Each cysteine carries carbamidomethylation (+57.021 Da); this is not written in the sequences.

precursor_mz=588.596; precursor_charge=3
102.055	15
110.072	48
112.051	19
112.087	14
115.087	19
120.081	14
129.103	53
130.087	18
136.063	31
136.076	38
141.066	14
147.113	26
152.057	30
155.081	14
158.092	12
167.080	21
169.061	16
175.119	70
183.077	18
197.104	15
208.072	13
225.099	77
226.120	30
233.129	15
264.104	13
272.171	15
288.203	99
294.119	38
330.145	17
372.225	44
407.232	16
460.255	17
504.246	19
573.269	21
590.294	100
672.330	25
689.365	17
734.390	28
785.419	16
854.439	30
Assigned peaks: y1 +K (147.113); y3 +PQ (372.225); y6 +GPY (689.365); b3++ +ARS (158.092); y1-H2O (129.103); y1-NH3 (130.087); y6-NH3 (672.330); y7-NH3 (785.419); immonium E (102.055); immonium R-NH3 (112.087); immonium Y (136.076)
Candidate: ARSAT[Phospho]VS[Phospho]ELGPYPQK, 50%; else ARS[Phospho]ATVS[Phospho]ELGPYPQK, 30%; else ARS[Phospho]AT[Phospho]VSELGPYPQK, 10%
Positional isomers that this scan does not fully resolve.
Taxon: Neurospora crassa
Measured neutral mass: 1762.766 Da

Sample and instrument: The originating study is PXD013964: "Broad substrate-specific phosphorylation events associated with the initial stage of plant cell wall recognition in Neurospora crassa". Species: Neurospora crassa. Conditions of this sample: strain: FGSC 2489; genotype: wild type; medium: Vogel's salts, pre-grown on 2% sucrose; treatment: D-glucose; dose: 2 mM; time: 2 minute; extract: IMAC phosphopeptide enrichment. For digestion, trypsin was used. Which instrument? Q Exactive.